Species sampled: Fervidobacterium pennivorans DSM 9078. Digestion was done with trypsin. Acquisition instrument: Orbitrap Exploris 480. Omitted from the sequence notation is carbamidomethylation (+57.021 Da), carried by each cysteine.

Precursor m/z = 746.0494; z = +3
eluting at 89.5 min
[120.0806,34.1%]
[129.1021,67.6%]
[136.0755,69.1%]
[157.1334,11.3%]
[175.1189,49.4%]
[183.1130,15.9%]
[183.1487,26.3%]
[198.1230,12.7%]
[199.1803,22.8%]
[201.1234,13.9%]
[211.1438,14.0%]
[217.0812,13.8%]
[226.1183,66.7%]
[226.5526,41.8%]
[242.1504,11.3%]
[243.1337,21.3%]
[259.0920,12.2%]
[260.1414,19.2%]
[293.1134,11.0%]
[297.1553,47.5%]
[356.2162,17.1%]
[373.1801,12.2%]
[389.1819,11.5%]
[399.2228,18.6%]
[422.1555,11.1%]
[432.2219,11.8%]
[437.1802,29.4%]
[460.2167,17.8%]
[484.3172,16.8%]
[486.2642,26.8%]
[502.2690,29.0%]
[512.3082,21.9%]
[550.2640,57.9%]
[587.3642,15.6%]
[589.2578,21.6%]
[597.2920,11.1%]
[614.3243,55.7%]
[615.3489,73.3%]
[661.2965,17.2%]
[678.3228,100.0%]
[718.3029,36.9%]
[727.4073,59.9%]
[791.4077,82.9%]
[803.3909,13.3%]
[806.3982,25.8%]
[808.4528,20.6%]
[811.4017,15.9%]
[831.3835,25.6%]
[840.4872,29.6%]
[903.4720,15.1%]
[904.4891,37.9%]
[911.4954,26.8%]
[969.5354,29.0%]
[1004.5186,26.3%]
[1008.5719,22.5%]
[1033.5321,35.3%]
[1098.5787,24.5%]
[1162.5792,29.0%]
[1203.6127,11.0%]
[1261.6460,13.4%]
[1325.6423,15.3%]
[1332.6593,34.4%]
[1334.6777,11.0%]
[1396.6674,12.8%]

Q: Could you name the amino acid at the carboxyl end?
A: It is arginine (R).

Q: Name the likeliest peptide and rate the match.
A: MKELIPQAYEELIQIM(ox)DR
ID confidence: 99%

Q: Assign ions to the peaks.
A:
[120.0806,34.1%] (none)
[129.1021,67.6%] (none)
[136.0755,69.1%] (immonium Y)
[157.1334,11.3%] (none)
[175.1189,49.4%] (y1+)
[183.1130,15.9%] (none)
[183.1487,26.3%] (internal IP-CO)
[198.1230,12.7%] (internal PQ-CO)
[199.1803,22.8%] (none)
[201.1234,13.9%] (none)
[211.1438,14.0%] (internal IP)
[217.0812,13.8%] (none)
[226.1183,66.7%] (internal PQ)
[226.5526,41.8%] (none)
[242.1504,11.3%] (internal IQ)
[243.1337,21.3%] (internal EL)
[259.0920,12.2%] (internal EE)
[260.1414,19.2%] (b2+)
[293.1134,11.0%] (internal YE)
[297.1553,47.5%] (internal PQA)
[356.2162,17.1%] (internal ELI)
[373.1801,12.2%] (y3-CH4SO+)
[389.1819,11.5%] (b3+)
[399.2228,18.6%] (none)
[422.1555,11.1%] (internal YEE)
[432.2219,11.8%] (none)
[437.1802,29.4%] (y3+)
[460.2167,17.8%] (internal PQAY)
[484.3172,16.8%] (none)
[486.2642,26.8%] (y4-CH4SO+)
[502.2690,29.0%] (b4+)
[512.3082,21.9%] (none)
[550.2640,57.9%] (y4+)
[587.3642,15.6%] (none)
[589.2578,21.6%] (internal PQAYE)
[597.2920,11.1%] (none)
[614.3243,55.7%] (y5-CH4SO+)
[615.3489,73.3%] (b5+)
[661.2965,17.2%] (y5-NH3+)
[678.3228,100.0%] (y5+)
[718.3029,36.9%] (internal PQAYEE)
[727.4073,59.9%] (y6-CH4SO+)
[791.4077,82.9%] (y6+)
[803.3909,13.3%] (none)
[806.3982,25.8%] (none)
[808.4528,20.6%] (none)
[811.4017,15.9%] (y13++)
[831.3835,25.6%] (none)
[840.4872,29.6%] (y7-CH4SO+)
[903.4720,15.1%] (none)
[904.4891,37.9%] (y7+)
[911.4954,26.8%] (b8+)
[969.5354,29.0%] (y8-CH4SO+)
[1004.5186,26.3%] (none)
[1008.5719,22.5%] (none)
[1033.5321,35.3%] (y8+)
[1098.5787,24.5%] (y9-CH4SO+)
[1162.5792,29.0%] (y9+)
[1203.6127,11.0%] (b10+)
[1261.6460,13.4%] (y10-CH4SO+)
[1325.6423,15.3%] (y10+)
[1332.6593,34.4%] (b11+)
[1334.6777,11.0%] (none)
[1396.6674,12.8%] (y11+)

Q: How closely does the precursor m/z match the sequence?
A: The theoretical value, m/z 746.0499, yields a relative error of -0.7 ppm.